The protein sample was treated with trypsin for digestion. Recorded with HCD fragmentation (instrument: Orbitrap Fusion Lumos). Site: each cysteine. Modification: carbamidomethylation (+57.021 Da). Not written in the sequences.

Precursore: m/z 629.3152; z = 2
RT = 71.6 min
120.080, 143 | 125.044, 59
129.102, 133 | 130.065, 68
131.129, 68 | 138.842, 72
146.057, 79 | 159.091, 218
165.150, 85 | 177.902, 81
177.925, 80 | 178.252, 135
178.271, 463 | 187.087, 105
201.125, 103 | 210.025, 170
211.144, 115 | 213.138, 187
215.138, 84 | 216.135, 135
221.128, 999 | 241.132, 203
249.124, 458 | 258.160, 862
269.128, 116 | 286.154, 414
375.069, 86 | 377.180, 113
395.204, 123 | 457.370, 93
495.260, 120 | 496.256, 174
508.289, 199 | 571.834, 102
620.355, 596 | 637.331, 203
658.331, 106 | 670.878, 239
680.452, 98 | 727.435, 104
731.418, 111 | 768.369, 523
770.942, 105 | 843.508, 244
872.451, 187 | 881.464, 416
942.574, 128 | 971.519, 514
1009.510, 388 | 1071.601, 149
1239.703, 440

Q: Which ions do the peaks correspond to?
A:
mz,ion
120.080,imm(F)
221.128,a2+
249.124,b2+
377.180,b3+
395.204,y3+
496.256,y8-H2O++
508.289,y4+
637.331,y5+
768.369,y6+
881.464,y7+
1009.510,y8+

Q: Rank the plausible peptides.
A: TFQLMELYGR (confident, 99%)

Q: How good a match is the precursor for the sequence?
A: Calc. m/z 629.3184, error -5.2 ppm.